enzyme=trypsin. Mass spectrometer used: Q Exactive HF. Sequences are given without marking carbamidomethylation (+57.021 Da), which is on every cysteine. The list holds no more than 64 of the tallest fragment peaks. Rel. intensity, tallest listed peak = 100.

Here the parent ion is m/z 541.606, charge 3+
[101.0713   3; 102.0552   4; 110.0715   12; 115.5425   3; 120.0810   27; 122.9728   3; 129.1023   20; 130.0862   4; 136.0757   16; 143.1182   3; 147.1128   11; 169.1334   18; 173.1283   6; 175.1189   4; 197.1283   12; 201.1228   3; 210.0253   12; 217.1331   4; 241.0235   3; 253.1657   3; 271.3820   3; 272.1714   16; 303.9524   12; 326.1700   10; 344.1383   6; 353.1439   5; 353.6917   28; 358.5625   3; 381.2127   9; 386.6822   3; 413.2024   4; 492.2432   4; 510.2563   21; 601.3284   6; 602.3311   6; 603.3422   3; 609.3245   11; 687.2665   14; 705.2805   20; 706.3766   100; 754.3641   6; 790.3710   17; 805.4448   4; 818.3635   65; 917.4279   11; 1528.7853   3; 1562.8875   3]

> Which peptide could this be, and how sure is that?
M[+15.9949]RPCGSLVPVESFK - near certain

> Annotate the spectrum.
102.0552 imm(E) | 120.0810 imm(F) | 129.1023 y1-H2O | 130.0862 y1-NH3 | 147.1128 y1 | 169.1334 internal-VP-CO | 173.1283 internal-SL-CO | 197.1283 internal-VP | 201.1228 internal-SL | 326.1700 internal-PVE | 344.1383 b6-H2O²⁺ | 353.1439 b6²⁺ | 353.6917 y6²⁺ | 381.2127 y3 | 413.2024 internal-PVES | 492.2432 y4-H2O | 510.2563 y4 | 609.3245 y5 | 687.2665 b6-H2O | 705.2805 b6 | 706.3766 y6 | 754.3641 b7-CH4SO | 790.3710 a7 | 805.4448 y7 | 818.3635 b7 | 917.4279 b8

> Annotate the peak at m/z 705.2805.
Ion: b6. m/z: 705.2805. Corresponds to the first 6 residues (MRPCGS), charge 1+.

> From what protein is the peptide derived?
U6 snRNA (guanine-N(2))-methyltransferase THUMPD2 (Thumpd2, Q9CZB3), residues 467 to 480.

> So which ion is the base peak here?
m/z 706.3766 corresponds to y6, i.e. the last 6 residues (PVESFK), charge 1+.

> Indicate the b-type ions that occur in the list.
b6, b7 and b8.